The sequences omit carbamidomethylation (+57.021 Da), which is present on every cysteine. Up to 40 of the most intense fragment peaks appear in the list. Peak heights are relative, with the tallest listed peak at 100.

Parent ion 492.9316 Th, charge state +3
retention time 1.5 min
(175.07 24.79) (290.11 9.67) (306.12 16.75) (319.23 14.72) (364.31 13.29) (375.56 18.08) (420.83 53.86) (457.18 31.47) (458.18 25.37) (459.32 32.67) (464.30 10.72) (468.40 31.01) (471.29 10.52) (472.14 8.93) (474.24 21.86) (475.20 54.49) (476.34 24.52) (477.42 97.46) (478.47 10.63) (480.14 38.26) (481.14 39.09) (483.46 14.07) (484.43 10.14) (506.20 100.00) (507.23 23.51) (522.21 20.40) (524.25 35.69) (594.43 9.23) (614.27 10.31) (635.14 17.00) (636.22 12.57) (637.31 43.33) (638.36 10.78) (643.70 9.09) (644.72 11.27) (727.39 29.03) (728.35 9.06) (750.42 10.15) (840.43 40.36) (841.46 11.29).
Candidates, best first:
* TSTPGLGLLLW(diox)MR, probability 0.85
* something else, probability 0.15
Modifications: dioxidation on W11; Explained intensity: 57%; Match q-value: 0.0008
Labelled peaks: 175.07 is y1; 306.12 is y2; 524.25 is y3; 637.31 is y4; 319.23 is y4^2+; 750.42 is y5; 594.43 is y10^2+; 644.72 is y11^2+; 290.11 is b3; 614.27 is b7; 727.39 is b8; 364.31 is b8^2+; 840.43 is b9; 420.83 is b9^2+; 477.42 is b10^2+; 506.20 is y3-18; 468.40 is b10-18^2+; 638.36 is y4 13C; 728.35 is b8 13C; 841.46 is b9 13C

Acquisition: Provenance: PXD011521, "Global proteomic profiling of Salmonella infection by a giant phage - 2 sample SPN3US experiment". Cells pelleted and boiled in SDS buffer; SDS-PAGE with six gel slices per lane; TCEP reduction, iodoacetamide alkylation, trypsin digestion; label-free HPLC-ESI-MS/MS on an LTQ Orbitrap Velos Pro. Digest: trypsin. Instrument = LTQ Orbitrap Velos. MS2 resolution: low (0.5 m/z tolerance).